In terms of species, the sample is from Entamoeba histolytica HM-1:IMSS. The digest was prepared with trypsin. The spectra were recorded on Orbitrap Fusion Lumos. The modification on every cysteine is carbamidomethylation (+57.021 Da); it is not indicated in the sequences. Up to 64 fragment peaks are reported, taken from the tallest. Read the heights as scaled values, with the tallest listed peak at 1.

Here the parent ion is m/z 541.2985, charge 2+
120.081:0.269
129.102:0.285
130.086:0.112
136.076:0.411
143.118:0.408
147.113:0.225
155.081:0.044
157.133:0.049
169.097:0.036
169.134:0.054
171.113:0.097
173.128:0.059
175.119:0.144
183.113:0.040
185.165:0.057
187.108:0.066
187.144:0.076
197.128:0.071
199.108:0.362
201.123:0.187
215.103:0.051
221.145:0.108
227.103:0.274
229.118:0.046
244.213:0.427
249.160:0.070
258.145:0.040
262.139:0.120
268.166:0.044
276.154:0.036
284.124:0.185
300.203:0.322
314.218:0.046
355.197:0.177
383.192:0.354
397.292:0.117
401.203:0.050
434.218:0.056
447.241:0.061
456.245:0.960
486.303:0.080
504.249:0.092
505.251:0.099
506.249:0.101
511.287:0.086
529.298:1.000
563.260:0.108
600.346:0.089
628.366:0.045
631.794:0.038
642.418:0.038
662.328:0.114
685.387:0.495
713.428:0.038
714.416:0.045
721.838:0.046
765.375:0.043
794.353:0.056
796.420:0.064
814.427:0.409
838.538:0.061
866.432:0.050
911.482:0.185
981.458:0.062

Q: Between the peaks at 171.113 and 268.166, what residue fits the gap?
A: Gap of 97.053 observed, consistent with residue mass 97.053 for proline (P).

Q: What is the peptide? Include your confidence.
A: GLPEGVPGLDK
Confidence in the match: 0.99

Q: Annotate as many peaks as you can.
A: 529.298 y5+; 456.245 y9++; 685.387 y7+; 814.427 y8+; 143.118 a2+; 199.108 PE-CO internal; 383.192 PEGV internal; 129.102 y1-H2O+; 227.103 PE internal; 147.113 y1+; 201.123 LD-CO internal; 911.482 y9+; 284.124 PEG internal; 262.139 y2+; 130.086 y1-NH3+; 171.113 b2+; 511.287 y5-H2O+; 197.128 VP internal; 796.420 y8-H2O+; 447.241 y9-H2O++; 169.134 VP-CO internal; 229.118 LD internal; 628.366 y6+; 155.081 PG internal; 268.166 b3+

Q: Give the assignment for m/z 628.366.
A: Ion: y6+. m/z: 628.366. Corresponds to the last 6 residues (VPGLDK), charge 1+.

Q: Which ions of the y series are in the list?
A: y1, y2, y5, y6, y7, y8 and y9.

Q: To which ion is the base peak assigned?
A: m/z: 529.298 | Ion: y5+ | Description: the last 5 residues (PGLDK), charge 1+